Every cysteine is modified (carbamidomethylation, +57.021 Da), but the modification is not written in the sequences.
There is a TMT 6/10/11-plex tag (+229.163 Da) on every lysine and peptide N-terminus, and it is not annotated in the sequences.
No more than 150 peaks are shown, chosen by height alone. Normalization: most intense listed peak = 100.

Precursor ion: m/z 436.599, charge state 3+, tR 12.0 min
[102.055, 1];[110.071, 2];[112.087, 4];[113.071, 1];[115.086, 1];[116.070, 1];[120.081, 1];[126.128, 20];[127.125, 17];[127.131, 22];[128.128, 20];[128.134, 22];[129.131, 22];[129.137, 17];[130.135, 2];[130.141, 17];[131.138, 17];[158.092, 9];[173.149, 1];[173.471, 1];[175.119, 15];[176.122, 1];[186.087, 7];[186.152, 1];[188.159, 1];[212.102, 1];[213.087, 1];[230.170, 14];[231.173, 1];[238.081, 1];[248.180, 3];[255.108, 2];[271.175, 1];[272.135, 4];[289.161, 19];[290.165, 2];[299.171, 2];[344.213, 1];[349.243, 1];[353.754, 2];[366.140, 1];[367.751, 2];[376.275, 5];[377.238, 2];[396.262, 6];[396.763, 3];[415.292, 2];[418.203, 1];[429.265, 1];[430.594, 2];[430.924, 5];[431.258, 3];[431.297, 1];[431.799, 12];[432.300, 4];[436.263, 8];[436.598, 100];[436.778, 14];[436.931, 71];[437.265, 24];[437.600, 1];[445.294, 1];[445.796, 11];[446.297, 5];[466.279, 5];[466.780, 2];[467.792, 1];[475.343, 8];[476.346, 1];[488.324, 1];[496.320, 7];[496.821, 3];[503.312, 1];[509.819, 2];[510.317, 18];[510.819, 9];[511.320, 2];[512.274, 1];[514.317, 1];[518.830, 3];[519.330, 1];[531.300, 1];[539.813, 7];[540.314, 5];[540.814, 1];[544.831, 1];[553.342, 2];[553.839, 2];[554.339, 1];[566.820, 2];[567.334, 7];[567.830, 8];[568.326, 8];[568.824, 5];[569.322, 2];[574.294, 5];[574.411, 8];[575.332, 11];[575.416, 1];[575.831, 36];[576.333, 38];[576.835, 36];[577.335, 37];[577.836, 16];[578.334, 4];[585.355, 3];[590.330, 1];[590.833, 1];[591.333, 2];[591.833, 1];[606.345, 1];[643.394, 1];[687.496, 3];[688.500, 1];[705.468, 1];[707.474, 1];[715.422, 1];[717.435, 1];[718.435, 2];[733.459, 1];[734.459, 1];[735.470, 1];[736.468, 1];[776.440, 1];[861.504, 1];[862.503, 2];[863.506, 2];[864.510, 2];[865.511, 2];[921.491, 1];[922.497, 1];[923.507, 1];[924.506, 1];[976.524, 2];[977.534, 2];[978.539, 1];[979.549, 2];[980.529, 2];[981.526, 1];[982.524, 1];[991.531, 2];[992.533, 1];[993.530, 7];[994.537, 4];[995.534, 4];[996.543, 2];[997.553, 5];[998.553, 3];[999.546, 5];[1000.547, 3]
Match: FKGVENR (0.99)
Intensity explained: 56% | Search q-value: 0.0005 | From protein: Electron transfer flavoprotein-ubiquinone oxidoreductase (CTHT_0042730, G0SAL7) | Position in protein: 578-584 | Protein's organism: Chaetomium thermophilum | Measured neutral mass: 1306.775 Da
Peak assignments: y1 (175.119); y2 (289.161); y3 (418.203); y5 (574.294); y6^2 (466.279); b1 (377.238); b2^2 (367.751); b3^2 (396.262); b4^2 (445.796); b5^2 (510.317); b6^2 (567.334); y1-NH3 (158.092); y2-NH3 (272.135); a1 (349.243); precursor-H2O^3 (430.594); precursor-NH3^3 (430.924); precursor^3 (436.598); internal-KGVE (643.394); immonium E (102.055); immonium R-NH3 (112.087); immonium F (120.081); tag ion (230.170); tag reporter (126.128); tag reporter (127.125); tag reporter (127.131); tag reporter (128.128); tag reporter (128.134); tag reporter (129.131); tag reporter (129.137); tag reporter (130.135); tag reporter (130.141); tag reporter (131.138); y1+i (176.122); tag ion+i (231.173); y2+i (290.165); b3^2+i (396.763); precursor-NH3^3+i (431.258); precursor^3+i (436.931); precursor^3+2i (437.265); precursor^3+3i (437.600); b4^2+i (446.297); y6^2+i (466.780); b5^2+i (510.819); b5^2+2i (511.320); b6^2+i (567.830)

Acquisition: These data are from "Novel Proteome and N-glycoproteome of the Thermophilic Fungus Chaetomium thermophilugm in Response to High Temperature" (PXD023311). The analysed material came from Thermochaetoides thermophila. Digested with trypsin. MS2 spectra: HCD, acquired on Q Exactive Plus.